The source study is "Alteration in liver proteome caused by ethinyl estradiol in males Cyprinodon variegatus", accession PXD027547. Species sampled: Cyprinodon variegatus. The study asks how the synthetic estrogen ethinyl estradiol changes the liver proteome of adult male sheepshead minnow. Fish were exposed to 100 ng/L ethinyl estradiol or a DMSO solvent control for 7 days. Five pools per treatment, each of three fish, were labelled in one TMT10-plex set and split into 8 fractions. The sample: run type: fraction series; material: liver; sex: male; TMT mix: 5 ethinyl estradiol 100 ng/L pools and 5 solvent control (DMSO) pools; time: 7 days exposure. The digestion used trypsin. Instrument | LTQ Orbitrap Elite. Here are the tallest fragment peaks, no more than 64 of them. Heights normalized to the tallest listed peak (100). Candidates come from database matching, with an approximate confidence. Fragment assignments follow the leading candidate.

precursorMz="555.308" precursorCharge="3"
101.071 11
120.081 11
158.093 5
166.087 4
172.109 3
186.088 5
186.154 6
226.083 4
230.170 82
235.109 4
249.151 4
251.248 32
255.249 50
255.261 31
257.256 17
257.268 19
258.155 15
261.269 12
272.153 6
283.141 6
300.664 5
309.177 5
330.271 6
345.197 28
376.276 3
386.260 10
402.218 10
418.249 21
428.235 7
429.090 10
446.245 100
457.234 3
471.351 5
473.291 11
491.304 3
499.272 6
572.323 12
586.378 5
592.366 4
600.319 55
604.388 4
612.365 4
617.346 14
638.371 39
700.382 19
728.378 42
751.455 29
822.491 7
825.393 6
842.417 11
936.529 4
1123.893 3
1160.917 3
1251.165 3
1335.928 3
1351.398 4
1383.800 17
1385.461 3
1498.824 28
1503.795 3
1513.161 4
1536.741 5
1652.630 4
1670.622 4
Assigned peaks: 101.071 Imm-Q; 120.081 Imm-F; 158.093 int GQ-CO; 166.087 y1; 186.088 int GQ; 230.170 cleaved tag; 283.141 int PGQ; 345.197 b1; 418.249 a2; 428.235 b2-H2O; 446.245 b2; 471.351 int LK[+229.1629]; 473.291 int K[+229.1629]D; 572.323 a4; 586.378 int LK[+229.1629]D; 600.319 b4; 638.371 y3; 700.382 a5; 728.378 b5; 751.455 y4; 822.491 y5; 825.393 b6-NH3; 842.417 b6; 936.529 y6; 1383.800 b9; 1498.824 b10
Top hit: [+229.1629]-DTPGQNALK[+229.1629]DF (confidence 0.99)
Molecular formula: C68[13C]8H120N16[15N]2O23 | Share of listed intensity explained: 63% | Source protein: Glutathione S-transferase rho (A0A3Q2E7J5) | Protein positions: 258-268 | Species: Cyprinodon variegatus | Measured neutral mass: 1662.902 Da | Stretches of unproven order: P3-G4